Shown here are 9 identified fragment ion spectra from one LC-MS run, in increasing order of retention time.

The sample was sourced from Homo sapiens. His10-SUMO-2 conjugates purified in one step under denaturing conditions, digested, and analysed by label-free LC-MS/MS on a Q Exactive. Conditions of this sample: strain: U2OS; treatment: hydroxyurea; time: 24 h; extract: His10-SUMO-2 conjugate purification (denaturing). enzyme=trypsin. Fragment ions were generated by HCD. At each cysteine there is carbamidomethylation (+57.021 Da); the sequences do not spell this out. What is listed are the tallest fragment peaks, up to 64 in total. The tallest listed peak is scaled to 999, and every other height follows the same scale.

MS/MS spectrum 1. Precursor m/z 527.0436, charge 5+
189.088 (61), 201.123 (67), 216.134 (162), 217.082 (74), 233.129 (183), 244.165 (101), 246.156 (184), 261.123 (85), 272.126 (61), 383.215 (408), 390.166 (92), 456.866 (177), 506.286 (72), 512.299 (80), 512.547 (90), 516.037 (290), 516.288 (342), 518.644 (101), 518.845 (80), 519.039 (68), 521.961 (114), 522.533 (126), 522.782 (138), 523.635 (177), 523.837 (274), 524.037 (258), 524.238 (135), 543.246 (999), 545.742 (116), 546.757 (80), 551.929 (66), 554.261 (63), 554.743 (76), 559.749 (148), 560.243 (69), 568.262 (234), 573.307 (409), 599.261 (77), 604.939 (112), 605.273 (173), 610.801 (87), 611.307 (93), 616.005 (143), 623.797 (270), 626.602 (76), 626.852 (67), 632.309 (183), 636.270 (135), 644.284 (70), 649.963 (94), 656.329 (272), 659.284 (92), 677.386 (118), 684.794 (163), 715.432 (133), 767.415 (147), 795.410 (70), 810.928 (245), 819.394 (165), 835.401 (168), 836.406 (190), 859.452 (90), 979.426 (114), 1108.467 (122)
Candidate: [Carbamyl]-RHMRTHSGEKPYECYICHAR
Estimated confidence: 0.99
From protein: Transcriptional repressor CTCF (CTCF, P49711)
Ion assignments: 233.129 = internal PY-CO; 246.156 = y2; 261.123 = internal PY; 272.126 = y4++; 383.215 = y3; 390.166 = internal PYE; 456.866 = y10+++; 523.635 = prec-NH3^5; 523.837 = prec-NH3^5 iso1; 524.037 = prec-NH3^5 iso2; 524.238 = prec-NH3^5 iso3; 543.246 = y4; 559.749 = b9-NH3++; 568.262 = b9++; 604.939 = b14+++; 605.273 = b14+++ iso1; 623.797 = b10-NH3++; 632.309 = b10++; 636.270 = y9++; 656.329 = y5; 684.794 = y10++; 819.394 = y6; 979.426 = y7; 1108.467 = y8

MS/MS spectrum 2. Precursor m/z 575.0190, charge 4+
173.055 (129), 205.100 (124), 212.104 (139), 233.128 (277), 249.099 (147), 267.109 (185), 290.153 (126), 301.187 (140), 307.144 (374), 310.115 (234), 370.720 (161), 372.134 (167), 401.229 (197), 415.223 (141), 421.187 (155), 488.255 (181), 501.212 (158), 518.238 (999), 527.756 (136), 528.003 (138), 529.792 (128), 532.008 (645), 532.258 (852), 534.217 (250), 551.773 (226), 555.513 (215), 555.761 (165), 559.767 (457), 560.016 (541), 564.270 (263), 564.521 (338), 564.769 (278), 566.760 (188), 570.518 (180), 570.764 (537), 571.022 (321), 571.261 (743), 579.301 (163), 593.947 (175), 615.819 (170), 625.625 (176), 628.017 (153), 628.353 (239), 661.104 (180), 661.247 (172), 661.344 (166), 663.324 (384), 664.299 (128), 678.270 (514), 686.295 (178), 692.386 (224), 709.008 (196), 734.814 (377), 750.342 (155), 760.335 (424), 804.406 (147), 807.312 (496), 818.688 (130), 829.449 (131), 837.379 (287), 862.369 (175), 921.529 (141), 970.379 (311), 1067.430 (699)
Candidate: [Carbamyl]-EHLRIHSGEKPYECPNCK
Estimated confidence: 0.99
Ion assignments: 173.055 = b1; 212.104 = b3++; 290.153 = b4++; 307.144 = y2; 310.115 = b2; 372.134 = internal CPN; 415.223 = b6++; 421.187 = y3; 501.212 = y4-NH3; 518.238 = y4; 532.008 = y17++++; 532.258 = y17++++ iso1; 534.217 = y8++; 551.773 = b9++; 570.518 = prec-H2O++++; 570.764 = prec-NH3++++; 579.301 = b4; 593.947 = b14+++; 615.819 = b10++; 625.625 = y15+++; 661.247 = y5-NH3; 663.324 = y16+++; 678.270 = y5; 692.386 = b5; 709.008 = y17+++; 734.814 = y12++; 807.312 = y6; 829.449 = b6; 970.379 = y7; 1067.430 = y8

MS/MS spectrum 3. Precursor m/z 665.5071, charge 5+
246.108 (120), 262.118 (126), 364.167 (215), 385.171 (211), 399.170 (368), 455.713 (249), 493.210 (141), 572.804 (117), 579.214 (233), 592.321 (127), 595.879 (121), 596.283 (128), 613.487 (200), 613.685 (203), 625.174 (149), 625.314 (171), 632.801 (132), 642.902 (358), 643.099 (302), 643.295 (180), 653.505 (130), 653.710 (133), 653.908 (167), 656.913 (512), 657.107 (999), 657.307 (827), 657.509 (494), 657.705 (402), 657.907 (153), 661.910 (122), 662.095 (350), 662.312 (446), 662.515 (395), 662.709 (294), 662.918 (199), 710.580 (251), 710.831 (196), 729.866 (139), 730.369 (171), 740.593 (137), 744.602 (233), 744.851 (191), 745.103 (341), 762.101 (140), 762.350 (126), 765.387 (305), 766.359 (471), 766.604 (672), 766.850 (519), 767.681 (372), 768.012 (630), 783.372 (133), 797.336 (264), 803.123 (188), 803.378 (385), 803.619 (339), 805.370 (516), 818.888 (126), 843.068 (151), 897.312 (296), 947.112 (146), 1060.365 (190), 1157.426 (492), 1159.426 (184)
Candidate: [Carbamyl]-AFSHSSHLIGHQRIHTGEKPYECDECGK
Estimated confidence: 0.90
From protein: Zinc finger protein with KRAB and SCAN domains 8 (ZKSCAN8, Q15776)
Ion assignments: 262.118 = b2; 364.167 = y3; 399.170 = b7++; 455.713 = b8++; 493.210 = y4; 579.214 = y9++; 595.879 = y25^5; 661.910 = prec-H2O^5; 662.095 = prec-NH3^5; 767.681 = y19+++; 768.012 = y19+++ iso1; 797.336 = b7; 805.370 = y20+++; 843.068 = y21+++; 897.312 = y7; 1060.365 = y8; 1157.426 = y9

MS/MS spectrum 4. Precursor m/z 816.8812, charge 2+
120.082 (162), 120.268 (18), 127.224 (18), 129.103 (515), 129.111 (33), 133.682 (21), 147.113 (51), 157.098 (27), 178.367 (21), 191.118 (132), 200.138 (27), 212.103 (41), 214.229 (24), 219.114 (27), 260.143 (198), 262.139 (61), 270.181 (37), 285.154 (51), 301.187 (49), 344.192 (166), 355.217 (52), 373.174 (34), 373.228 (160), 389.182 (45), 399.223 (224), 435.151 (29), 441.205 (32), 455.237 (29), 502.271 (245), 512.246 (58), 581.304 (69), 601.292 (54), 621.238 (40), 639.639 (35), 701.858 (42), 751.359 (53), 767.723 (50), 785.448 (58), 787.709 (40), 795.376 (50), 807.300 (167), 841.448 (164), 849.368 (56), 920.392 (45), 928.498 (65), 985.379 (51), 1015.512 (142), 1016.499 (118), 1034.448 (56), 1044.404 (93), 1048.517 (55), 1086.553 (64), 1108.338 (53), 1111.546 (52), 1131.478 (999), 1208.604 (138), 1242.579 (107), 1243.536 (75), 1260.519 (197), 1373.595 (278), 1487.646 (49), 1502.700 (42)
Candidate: MKLEPNLGEDDEDK
Estimated confidence: 0.90
From protein: Symplekin (SYMPK, Q92797)
Ion assignments: 129.103 = y1-H2O; 147.113 = y1; 212.103 = internal PN; 260.143 = b2; 262.139 = y2; 285.154 = internal NLG; 355.217 = b3-H2O; 373.174 = y3-H2O; 373.228 = b3; 502.271 = b4; 581.304 = b5-H2O; 621.238 = y5; 751.359 = y13++; 807.300 = y7; 920.392 = y8; 1034.448 = y9; 1131.478 = y10; 1242.579 = b11; 1260.519 = y11; 1373.595 = y12

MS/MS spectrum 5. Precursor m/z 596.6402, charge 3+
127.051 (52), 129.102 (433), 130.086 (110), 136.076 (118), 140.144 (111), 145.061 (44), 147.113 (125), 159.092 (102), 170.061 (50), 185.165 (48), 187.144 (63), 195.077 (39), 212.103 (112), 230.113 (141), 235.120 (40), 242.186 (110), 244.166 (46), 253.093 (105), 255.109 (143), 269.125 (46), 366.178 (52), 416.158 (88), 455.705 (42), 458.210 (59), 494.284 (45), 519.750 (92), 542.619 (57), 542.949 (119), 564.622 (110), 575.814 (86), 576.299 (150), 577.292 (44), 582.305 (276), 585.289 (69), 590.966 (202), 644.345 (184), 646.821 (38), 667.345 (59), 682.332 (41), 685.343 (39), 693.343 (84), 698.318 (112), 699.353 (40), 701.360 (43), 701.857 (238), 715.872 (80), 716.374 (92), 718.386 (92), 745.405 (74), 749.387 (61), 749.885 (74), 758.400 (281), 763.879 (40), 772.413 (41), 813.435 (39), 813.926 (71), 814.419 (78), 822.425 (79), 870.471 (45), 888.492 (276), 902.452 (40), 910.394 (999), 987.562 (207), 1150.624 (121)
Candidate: [Carbamyl]-TQIDHYVGIARDQTK
Estimated confidence: 0.99
From protein: Reticulon-3 (RTN3, O95197)
Ion assignments: 129.102 = y1-H2O; 130.086 = y1-NH3; 136.076 = immonium Y; 145.061 = b1; 147.113 = y1; 255.109 = b2-H2O; 366.178 = internal IDH; 416.158 = internal DHY; 494.284 = y9++; 575.814 = y10++; 590.966 = prec-NH3+++; 644.345 = y11++; 693.343 = y12-NH3++; 701.360 = y6-NH3; 701.857 = y12++; 718.386 = y6; 749.885 = y13-NH3++; 758.400 = y13++; 822.425 = y14++; 888.492 = y8; 987.562 = y9; 1150.624 = y10

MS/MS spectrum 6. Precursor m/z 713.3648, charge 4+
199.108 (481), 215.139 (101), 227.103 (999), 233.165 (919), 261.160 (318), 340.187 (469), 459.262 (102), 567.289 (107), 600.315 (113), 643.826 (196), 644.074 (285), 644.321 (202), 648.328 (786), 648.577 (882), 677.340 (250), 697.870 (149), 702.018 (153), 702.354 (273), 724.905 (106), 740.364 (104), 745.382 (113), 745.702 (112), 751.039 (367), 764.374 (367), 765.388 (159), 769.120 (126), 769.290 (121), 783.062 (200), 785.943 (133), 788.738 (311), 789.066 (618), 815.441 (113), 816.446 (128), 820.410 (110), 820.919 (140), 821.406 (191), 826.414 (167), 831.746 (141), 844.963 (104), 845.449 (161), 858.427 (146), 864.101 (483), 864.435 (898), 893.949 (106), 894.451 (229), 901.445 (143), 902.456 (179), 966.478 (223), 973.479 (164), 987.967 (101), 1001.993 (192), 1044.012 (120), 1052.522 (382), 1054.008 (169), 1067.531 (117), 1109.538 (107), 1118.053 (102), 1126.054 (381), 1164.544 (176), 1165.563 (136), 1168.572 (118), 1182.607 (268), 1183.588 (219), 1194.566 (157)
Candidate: LFPELFTAENLRLQYNHSGACNKK
Estimated confidence: 0.90
From protein: BEN domain-containing protein 3 (BEND3, Q5T5X7)
Ion assignments: 233.165 = a2; 261.160 = b2; 340.187 = internal PEL; 648.328 = y22++++; 648.577 = y22++++ iso1; 677.340 = y6; 702.018 = y18+++; 702.354 = y18+++ iso1; 751.039 = y19+++; 764.374 = y7; 788.738 = y20+++; 789.066 = y20+++ iso1; 821.406 = b21+++; 831.746 = y21+++; 864.101 = y22+++; 864.435 = y22+++ iso1; 966.478 = y16++; 1001.993 = y17++; 1044.012 = y18-NH3++; 1052.522 = y18++; 1126.054 = y19++; 1182.607 = y20++

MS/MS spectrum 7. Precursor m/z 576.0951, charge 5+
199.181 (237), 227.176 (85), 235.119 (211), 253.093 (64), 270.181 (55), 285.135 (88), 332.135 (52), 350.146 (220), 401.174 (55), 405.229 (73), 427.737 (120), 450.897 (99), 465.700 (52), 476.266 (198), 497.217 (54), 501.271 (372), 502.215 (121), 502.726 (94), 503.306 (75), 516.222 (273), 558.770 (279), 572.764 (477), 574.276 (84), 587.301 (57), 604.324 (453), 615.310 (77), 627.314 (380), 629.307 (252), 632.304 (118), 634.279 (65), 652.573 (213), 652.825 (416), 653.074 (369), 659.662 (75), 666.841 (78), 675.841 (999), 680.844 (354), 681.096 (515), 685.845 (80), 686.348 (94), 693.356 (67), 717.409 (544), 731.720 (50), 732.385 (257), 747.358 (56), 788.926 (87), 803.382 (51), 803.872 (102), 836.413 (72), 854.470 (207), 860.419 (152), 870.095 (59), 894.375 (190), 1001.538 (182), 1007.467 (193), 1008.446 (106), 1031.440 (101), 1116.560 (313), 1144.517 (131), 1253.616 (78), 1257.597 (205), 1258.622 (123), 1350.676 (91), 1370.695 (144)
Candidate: [Carbamyl]-ILTEFREACHIIPHDFHLQAMVR
Estimated confidence: 0.99
From protein: Chromodomain-helicase-DNA-binding protein 8 (CHD8, Q9HCK8)
Ion assignments: 199.181 = internal II-CO; 227.176 = internal II; 235.119 = internal PH; 253.093 = internal HD; 270.181 = b2; 285.135 = internal FH; 350.146 = internal PHD; 405.229 = y3; 427.737 = y7++; 450.897 = y11+++; 476.266 = y4; 497.217 = internal PHDF; 501.271 = y8++; 587.301 = y5-NH3; 604.324 = y5; 627.314 = y10++; 634.279 = internal PHDFH; 666.841 = y11-H2O++; 675.841 = y11++; 717.409 = y6; 732.385 = y12++; 747.358 = internal PHDFHL; 788.926 = y13++; 854.470 = y7; 1001.538 = y8; 1116.560 = y9; 1253.616 = y10; 1350.676 = y11

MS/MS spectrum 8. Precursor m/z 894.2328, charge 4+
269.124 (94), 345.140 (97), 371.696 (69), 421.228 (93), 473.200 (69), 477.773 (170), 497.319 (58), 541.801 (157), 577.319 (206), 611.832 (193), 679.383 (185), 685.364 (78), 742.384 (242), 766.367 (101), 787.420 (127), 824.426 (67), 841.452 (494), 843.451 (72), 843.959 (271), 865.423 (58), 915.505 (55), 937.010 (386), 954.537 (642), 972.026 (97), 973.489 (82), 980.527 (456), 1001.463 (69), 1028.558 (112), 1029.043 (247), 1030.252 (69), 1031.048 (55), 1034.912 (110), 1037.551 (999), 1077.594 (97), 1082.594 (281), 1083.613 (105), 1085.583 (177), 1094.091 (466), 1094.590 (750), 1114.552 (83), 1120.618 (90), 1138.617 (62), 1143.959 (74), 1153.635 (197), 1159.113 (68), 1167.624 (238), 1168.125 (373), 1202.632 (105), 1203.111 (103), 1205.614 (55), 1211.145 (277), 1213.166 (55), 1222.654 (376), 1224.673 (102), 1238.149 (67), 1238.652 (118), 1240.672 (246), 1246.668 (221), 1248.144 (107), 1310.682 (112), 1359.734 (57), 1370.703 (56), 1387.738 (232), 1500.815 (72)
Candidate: [Carbamyl]-TAEQLRVLQASFLNSSVLTDEELNRLRAQTK
Estimated confidence: 0.99
From protein: Zinc fingers and homeoboxes protein 1 (ZHX1, Q9UKY1)
Ion assignments: 345.140 = b3; 371.696 = b6++; 421.228 = b7++; 473.200 = b4; 477.773 = b8++; 497.319 = internal QLRV; 541.801 = b9++; 577.319 = b10++; 611.832 = b11-H2O++; 679.383 = y11++; 685.364 = b12-H2O++; 742.384 = b6; 787.420 = y13++; 824.426 = b7-NH3; 841.452 = b7; 843.959 = y14++; 937.010 = y16++; 954.537 = b8; 980.527 = y17++; 1029.043 = y18-NH3++; 1037.551 = y18++; 1082.594 = b9; 1085.583 = y19-NH3++; 1094.091 = y19++; 1094.590 = y19++ iso1; 1143.959 = y30+++; 1153.635 = b10; 1159.113 = y20-NH3++; 1167.624 = y20++; 1168.125 = y20++ iso1; 1202.632 = y21-NH3++; 1211.145 = y21++; 1222.654 = b11-H2O; 1238.149 = y22-NH3++; 1238.652 = y22-NH3++ iso1; 1240.672 = b11; 1246.668 = y22++; 1310.682 = y23++; 1359.734 = a12; 1370.703 = b12-NH3; 1387.738 = b12; 1500.815 = b13

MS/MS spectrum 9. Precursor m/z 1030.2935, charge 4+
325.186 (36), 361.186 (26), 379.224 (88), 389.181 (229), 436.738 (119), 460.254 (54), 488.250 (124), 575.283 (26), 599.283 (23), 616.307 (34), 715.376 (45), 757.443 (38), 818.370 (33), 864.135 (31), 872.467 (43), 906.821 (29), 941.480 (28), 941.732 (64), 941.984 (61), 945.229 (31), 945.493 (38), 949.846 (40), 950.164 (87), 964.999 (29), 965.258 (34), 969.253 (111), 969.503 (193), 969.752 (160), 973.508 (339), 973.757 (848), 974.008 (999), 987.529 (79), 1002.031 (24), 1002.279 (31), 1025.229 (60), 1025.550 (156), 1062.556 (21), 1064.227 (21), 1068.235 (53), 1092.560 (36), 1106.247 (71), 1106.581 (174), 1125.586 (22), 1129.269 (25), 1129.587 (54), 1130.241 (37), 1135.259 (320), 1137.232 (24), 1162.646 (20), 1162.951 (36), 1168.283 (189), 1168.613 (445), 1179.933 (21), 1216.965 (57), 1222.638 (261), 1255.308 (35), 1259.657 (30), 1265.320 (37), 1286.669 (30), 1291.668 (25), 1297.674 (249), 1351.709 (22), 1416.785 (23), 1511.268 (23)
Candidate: NLPQYVSNELLEEAFSVFGQVERAVVIVDDRGRPSGK
Estimated confidence: 0.90
From protein: Non-POU domain-containing octamer-binding protein (NONO, Q15233)
Ion assignments: 325.186 = b3; 379.224 = y7++; 389.181 = internal PQY; 436.738 = y8++; 488.250 = internal PQYV; 575.283 = internal PQYVS; 599.283 = b5-NH3; 616.307 = b5; 715.376 = b6; 757.443 = y7; 872.467 = y8; 906.821 = y25+++; 973.508 = y35++++; 973.757 = y35++++ iso1; 974.008 = y35++++ iso2; 987.529 = y27+++; 1025.229 = y28+++; 1068.235 = y29+++; 1106.247 = y30+++; 1106.581 = y30+++ iso1; 1135.259 = y31+++; 1168.283 = y32+++; 1168.613 = y32+++ iso1; 1222.638 = y33+++; 1265.320 = y34+++; 1286.669 = y24-NH3++; 1297.674 = y35+++